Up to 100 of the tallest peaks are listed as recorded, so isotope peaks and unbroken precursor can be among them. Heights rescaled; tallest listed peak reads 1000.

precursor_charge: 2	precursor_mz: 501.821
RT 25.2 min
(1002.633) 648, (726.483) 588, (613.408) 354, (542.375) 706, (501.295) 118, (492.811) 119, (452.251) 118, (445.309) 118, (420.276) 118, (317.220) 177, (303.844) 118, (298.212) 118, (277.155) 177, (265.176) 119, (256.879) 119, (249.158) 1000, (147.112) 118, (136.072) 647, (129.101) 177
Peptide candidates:
1. YILAPKGLK	0.99
Calculated mass: 1001.6274 Da
Intensity explained: 76%
Backbone bonds with an ion: 6 of 8
Source protein: Large ribosomal subunit protein uL2 (rplB, P60424)
Protein positions: 103-111
Organism: Escherichia coli
Stretches of unproven order: Y1-I2, G7-L8
Explained peaks: 147.112 is y1 | 317.220 is y3 | 445.309 is y4 | 542.375 is y5 | 613.408 is y6 | 726.483 is y7 | 277.155 is b2 | 129.101 is y1-18 | 249.158 is a2 | 492.811 is parent-18^2 | 1002.633 is parent | 298.212 is internal-ILA

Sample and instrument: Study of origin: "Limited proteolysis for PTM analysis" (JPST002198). A mycobacterial DNA-binding protein with a long lysine-rich intrinsically disordered region was analysed for post-translational modifications by limited trypsin proteolysis. The native mycobacterial protein was compared with a recombinant version expressed in E. coli, which lacked the lysine methylation. Proteins were proteolysed with trypsin. Which instrument? TripleTOF 5600.